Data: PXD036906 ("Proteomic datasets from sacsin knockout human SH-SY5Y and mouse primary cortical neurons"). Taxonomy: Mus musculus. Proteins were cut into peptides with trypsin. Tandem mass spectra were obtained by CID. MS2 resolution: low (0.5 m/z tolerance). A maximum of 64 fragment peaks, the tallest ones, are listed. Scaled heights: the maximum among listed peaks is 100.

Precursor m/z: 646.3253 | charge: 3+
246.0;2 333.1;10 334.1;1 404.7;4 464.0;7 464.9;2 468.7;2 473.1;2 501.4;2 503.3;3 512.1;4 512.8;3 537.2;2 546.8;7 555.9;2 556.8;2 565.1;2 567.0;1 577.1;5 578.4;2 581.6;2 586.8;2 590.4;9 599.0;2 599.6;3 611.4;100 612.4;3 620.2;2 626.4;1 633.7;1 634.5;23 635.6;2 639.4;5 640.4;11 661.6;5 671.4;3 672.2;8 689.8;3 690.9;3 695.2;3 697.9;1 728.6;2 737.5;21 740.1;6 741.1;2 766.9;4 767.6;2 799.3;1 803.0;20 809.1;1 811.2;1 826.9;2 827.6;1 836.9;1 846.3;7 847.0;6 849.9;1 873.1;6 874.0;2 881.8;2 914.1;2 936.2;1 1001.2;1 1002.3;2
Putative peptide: [TMT6plex]-SAYSGLQSSSYLMSAR
Confidence: highly likely, 90%
Modifications: a TMT 6/10/11-plex tag on the N-terminus; Elemental formula: C80[13C]4H134N21[15N]O28S; Precursor error: -1.2 ppm; Matched intensity: 32%; Cleavages seen: 8 of 15; Protein's organism: Mus musculus; Precursor neutral mass: 1935.954 Da
Peak identities: 737.5 [b12^2]; 803.0 [b13^2]; 640.4 [prec-H2O^3]; 333.1 [y3]; 590.4 [b10-H2O^2]; 464.0 [y4]; 846.3 [b14^2]; 740.1 [y6]; 577.1 [y5]; 512.1 [b8^2]; 695.2 [b5]; 565.1 [y10^2]; 620.2 [b4-H2O]; 464.9 [y4+i]; 246.0 [y2]; 741.1 [y6+i]